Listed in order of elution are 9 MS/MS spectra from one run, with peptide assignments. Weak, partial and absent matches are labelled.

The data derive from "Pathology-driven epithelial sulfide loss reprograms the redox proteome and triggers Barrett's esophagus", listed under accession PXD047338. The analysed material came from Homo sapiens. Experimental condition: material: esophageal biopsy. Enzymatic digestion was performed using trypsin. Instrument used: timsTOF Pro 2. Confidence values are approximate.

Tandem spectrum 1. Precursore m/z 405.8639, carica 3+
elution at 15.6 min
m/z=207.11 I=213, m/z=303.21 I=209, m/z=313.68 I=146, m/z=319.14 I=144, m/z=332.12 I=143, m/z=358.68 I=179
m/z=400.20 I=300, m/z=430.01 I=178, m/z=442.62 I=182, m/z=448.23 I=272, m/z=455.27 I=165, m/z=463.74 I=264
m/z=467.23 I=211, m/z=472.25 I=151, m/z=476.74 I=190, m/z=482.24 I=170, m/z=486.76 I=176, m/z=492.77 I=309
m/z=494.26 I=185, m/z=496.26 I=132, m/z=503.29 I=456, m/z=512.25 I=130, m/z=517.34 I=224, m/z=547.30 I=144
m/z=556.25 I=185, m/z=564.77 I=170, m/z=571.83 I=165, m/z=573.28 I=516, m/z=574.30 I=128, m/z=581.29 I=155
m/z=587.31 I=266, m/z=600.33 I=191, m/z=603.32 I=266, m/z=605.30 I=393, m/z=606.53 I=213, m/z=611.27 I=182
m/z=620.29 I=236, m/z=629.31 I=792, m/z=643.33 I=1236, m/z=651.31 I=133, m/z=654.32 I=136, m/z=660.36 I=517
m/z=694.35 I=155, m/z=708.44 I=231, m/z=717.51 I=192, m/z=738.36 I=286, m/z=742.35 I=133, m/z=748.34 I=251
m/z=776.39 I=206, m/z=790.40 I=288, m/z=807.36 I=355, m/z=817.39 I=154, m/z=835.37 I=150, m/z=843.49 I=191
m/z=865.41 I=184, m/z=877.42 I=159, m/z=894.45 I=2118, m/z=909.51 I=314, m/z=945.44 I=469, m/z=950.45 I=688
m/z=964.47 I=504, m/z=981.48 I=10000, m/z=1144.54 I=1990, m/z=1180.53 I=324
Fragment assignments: no ion series assigned
Suggested sequence: unassigned

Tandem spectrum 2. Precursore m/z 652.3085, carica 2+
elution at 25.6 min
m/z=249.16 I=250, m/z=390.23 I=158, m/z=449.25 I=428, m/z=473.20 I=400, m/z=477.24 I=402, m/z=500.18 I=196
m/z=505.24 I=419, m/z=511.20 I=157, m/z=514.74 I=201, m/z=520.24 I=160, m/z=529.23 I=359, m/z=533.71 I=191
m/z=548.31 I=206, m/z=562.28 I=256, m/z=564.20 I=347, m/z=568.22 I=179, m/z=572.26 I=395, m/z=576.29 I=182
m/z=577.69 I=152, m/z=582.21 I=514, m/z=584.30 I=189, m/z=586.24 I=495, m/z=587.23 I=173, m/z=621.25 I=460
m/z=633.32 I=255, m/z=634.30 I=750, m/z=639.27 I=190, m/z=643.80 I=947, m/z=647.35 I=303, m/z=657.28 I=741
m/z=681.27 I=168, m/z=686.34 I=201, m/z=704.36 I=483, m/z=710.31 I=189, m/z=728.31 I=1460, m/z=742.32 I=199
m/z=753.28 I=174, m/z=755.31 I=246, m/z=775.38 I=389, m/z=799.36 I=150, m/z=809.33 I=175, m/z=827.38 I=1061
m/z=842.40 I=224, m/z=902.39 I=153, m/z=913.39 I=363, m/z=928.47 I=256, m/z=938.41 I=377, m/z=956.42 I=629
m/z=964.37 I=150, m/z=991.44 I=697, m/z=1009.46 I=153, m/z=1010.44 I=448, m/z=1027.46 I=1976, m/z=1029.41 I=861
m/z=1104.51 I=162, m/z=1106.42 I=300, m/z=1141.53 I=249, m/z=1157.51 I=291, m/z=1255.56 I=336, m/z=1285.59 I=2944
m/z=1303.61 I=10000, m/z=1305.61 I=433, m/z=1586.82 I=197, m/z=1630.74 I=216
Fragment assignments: no ion series assigned
Suggested sequence: unassigned

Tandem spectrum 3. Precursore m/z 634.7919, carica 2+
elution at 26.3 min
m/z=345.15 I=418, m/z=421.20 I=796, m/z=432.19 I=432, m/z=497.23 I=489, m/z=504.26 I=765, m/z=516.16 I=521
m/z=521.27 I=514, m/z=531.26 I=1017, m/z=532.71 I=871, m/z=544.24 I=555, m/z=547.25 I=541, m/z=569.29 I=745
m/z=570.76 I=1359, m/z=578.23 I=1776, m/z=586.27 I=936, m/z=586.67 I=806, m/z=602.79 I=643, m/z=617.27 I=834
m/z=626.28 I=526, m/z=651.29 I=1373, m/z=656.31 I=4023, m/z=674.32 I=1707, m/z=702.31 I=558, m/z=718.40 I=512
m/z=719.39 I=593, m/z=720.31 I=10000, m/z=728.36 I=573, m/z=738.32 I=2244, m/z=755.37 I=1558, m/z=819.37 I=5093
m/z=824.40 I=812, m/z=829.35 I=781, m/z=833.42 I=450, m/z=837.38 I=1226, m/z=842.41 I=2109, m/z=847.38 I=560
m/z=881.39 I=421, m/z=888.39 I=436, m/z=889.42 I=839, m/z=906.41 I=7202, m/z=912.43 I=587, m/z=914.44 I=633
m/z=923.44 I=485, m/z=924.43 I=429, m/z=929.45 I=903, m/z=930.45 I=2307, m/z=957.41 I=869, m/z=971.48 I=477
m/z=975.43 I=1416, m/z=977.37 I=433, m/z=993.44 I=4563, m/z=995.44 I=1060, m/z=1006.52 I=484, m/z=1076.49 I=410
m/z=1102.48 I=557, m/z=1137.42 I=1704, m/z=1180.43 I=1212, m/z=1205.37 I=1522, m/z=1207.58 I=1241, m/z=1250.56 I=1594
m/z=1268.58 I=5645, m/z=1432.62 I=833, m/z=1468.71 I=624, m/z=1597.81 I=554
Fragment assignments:
345.15,b4-H2O
432.19,b5-H2O
497.23,y11(2+)
504.26,y6
531.26,b6-H2O
570.76,y12(2+)
602.79,parent-CH4SO(2+)
626.28,parent-NH3(2+)
651.29,y7
656.31,y8-CH4SO
702.31,y8-H2O
720.31,y8
819.37,y9
842.41,y10-CH4SO
888.39,y10-H2O
906.41,y10
929.45,y11-CH4SO
975.43,y11-H2O
993.44,y11
Suggested sequence: GAFSSVS(-18.01)M(+15.99)SGGAGR (confidence 85%)

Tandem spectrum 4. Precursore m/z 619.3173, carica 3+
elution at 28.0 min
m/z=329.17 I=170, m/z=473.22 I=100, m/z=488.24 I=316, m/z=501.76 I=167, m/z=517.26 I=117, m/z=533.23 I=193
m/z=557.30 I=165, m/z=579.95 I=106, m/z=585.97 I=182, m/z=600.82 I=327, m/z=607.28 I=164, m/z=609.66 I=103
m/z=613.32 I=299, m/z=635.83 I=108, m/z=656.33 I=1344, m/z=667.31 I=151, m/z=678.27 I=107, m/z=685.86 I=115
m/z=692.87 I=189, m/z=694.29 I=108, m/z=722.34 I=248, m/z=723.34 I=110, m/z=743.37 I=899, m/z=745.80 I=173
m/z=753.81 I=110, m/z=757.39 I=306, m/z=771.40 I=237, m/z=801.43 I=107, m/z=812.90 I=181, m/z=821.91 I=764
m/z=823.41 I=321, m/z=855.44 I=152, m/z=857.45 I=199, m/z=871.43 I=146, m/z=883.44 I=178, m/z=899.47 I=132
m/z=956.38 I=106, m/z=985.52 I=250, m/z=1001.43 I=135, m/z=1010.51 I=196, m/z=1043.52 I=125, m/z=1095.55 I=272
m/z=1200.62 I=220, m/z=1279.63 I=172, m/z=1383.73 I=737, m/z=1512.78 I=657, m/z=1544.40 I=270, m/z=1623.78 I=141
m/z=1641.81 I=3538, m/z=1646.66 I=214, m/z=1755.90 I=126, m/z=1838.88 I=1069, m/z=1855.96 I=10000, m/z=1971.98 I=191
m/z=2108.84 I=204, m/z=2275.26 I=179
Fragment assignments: no ion series assigned
Suggested sequence: unidentified

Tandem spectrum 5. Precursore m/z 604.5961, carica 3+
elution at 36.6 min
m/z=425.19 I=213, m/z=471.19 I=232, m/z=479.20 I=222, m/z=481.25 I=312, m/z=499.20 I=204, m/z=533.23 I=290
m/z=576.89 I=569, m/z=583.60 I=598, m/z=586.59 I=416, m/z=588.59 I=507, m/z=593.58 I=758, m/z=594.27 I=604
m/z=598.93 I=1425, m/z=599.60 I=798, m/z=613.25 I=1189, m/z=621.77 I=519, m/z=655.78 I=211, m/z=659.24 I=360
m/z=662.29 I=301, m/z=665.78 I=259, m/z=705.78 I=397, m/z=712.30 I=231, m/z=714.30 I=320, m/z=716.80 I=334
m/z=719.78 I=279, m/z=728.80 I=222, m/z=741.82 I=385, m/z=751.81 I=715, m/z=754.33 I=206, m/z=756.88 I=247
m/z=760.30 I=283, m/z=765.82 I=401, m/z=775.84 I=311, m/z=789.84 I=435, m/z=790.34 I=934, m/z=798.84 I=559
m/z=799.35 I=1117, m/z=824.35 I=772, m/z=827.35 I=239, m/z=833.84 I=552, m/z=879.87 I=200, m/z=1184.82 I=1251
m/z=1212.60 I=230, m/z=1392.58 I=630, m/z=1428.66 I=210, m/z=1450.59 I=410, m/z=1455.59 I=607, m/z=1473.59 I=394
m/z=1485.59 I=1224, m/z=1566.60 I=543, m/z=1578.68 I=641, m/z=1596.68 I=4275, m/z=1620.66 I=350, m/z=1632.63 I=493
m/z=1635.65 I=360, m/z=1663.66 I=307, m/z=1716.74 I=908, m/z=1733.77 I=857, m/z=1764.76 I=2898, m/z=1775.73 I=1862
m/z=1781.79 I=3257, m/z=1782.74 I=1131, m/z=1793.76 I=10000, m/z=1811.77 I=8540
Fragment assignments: no ion series assigned
Suggested sequence: no peptide assigned

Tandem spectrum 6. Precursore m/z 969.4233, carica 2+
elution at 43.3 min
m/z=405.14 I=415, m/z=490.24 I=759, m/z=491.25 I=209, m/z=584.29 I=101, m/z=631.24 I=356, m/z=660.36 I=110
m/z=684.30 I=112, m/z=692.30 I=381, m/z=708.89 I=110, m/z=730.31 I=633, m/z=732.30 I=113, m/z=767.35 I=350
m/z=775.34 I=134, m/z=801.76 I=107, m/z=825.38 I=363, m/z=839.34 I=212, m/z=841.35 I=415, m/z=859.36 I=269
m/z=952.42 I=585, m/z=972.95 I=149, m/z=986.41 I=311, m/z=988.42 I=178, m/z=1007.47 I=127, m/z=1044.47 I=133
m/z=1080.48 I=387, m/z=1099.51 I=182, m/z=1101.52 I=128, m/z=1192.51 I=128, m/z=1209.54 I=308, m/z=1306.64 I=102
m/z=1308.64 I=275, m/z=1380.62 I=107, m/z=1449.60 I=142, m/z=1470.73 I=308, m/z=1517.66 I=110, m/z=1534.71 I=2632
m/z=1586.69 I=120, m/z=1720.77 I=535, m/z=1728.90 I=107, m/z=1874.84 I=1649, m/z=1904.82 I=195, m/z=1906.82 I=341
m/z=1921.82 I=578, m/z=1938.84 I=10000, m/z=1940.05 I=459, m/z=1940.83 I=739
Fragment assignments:
405.14,b4
631.24,b6
730.31,b7
767.35,y13(2+)
839.34,y7
841.35,b8-NH3
952.42,y8
986.41,b9
1080.48,y9
1099.51,b10
Suggested sequence: AM(+15.99)ADPEVQQIM(+31.99)SDPAMR (confidence 25%) or AM(+15.99)ADPEVQQIMSDPAM(+31.99)R (confidence 10%)
The peaks do not settle the modification site.

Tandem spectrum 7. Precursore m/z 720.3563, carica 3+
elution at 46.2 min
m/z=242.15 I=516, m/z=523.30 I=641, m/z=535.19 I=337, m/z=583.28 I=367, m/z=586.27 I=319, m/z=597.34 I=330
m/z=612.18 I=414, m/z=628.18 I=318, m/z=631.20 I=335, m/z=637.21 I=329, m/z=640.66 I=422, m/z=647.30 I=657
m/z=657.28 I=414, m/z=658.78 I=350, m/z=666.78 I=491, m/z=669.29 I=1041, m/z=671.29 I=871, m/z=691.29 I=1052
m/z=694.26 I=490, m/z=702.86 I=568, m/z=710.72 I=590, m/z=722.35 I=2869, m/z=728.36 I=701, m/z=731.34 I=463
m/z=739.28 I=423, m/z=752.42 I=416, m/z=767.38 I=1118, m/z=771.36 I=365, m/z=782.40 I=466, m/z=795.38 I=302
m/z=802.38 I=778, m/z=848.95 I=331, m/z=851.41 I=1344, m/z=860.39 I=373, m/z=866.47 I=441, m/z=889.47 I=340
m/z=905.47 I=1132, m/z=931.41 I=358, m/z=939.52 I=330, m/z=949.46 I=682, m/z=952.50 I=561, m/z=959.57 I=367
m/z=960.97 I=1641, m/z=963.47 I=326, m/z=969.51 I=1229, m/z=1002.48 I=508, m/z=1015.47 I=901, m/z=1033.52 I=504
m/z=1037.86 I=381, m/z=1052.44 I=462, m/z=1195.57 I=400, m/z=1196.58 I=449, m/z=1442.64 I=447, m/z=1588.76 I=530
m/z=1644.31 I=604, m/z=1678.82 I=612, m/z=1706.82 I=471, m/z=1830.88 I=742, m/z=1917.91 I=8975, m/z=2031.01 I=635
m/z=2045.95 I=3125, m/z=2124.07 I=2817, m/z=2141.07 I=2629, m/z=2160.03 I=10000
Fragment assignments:
242.15,b2
647.30,b11(2+)
671.29,y11-H2O(2+)
767.38,y6
851.41,y14(2+)
866.47,y7
963.47,b8
1196.58,y10
1442.64,y12-H2O
1588.76,y13
1830.88,y15
1917.91,y16
2045.95,y17
Suggested sequence: LQSELKTM(+31.99)QDSVEDFKTK (confidence 40%)

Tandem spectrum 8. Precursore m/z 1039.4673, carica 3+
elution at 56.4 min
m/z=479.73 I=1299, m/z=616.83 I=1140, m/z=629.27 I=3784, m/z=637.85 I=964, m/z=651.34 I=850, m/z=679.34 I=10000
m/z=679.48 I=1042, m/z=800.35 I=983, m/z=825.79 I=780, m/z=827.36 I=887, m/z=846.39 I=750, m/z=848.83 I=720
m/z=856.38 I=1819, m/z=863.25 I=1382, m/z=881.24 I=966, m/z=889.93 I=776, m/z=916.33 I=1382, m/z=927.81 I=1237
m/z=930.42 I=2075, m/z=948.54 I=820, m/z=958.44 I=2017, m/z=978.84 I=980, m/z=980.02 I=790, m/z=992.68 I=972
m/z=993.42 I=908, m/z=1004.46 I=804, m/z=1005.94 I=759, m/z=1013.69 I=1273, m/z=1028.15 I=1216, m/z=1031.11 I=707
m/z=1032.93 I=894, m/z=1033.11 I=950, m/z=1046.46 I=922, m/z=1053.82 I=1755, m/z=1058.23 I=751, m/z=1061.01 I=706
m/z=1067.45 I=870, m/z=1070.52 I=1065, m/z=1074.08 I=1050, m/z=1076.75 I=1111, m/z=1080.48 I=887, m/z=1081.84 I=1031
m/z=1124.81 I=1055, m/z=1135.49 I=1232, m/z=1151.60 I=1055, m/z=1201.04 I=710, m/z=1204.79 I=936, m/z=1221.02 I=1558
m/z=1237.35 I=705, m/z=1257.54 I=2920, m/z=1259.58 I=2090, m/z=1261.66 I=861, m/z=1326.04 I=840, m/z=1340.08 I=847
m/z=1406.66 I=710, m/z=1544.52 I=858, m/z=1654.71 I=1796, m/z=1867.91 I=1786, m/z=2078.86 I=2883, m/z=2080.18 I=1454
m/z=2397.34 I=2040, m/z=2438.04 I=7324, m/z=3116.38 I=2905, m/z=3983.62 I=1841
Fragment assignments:
629.27,y13(2+)
651.34,a8
679.34,b8
827.36,y17(2+)
958.44,y10
993.42,y20(2+)
1257.54,y13
1340.08,y28(2+)
1406.66,b15
2438.04,y25
3116.38,parent
Suggested sequence: GLP(+15.99)GPP(+15.99)GAP(+15.99)GPQGFQGPP(+15.99)GEP(+15.99)GEP(+15.99)GASGPM(+15.99)GPR (confidence 30%)

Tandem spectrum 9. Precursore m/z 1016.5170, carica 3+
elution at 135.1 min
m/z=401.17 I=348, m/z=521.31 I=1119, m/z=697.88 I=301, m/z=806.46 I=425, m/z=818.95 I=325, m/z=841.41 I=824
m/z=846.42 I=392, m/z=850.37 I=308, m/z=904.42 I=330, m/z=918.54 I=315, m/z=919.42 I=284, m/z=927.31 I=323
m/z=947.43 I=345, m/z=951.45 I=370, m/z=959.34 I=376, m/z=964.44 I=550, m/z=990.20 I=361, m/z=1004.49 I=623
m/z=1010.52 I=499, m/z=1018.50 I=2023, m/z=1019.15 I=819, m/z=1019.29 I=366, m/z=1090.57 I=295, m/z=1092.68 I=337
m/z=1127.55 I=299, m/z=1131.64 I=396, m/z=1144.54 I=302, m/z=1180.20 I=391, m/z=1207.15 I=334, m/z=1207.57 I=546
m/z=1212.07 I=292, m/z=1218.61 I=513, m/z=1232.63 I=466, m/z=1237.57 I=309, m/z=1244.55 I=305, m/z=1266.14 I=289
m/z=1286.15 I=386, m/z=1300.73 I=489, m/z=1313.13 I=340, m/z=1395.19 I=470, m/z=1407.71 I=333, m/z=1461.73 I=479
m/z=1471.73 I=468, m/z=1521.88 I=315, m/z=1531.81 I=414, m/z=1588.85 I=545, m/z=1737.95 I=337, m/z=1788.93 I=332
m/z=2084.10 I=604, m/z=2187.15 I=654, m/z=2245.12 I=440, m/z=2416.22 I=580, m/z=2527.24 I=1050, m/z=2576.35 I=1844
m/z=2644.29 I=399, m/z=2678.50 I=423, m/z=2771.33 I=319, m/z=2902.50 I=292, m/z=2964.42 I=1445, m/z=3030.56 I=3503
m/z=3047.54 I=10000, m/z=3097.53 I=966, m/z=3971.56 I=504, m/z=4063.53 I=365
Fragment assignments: no ion series assigned
Suggested sequence: unassigned